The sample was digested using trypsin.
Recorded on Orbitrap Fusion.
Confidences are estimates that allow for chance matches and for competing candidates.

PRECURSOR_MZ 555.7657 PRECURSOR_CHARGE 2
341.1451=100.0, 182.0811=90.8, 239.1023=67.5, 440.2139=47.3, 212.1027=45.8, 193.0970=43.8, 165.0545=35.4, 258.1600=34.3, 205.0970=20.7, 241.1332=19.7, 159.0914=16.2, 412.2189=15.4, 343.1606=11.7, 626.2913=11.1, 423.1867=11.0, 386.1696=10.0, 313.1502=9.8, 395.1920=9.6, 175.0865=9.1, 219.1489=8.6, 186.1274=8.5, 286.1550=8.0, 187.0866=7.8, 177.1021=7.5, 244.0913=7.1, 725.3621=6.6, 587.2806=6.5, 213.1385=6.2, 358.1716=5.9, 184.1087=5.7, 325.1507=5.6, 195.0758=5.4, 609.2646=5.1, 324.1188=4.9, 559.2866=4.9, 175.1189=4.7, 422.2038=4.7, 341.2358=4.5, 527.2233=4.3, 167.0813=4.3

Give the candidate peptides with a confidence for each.
WVPNEVFGY (high)

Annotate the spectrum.
y1 (182.08) | y2 (239.10) | y3 (386.17) | b2 (286.16) | b5 (626.29) | b6 (725.36) | b5-NH3 (609.26) | a2 (258.16) | int(NEV-H2O) (325.15) | int(PNE) (341.15) | int(NEV) (343.16) | int(VPNE) (440.21) | int(PNEVF) (587.28) | imm. W (159.09)

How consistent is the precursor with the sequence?
Calculated m/z 555.7664 implies an error of -1.2 ppm.

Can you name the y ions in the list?
y1, y2 and y3.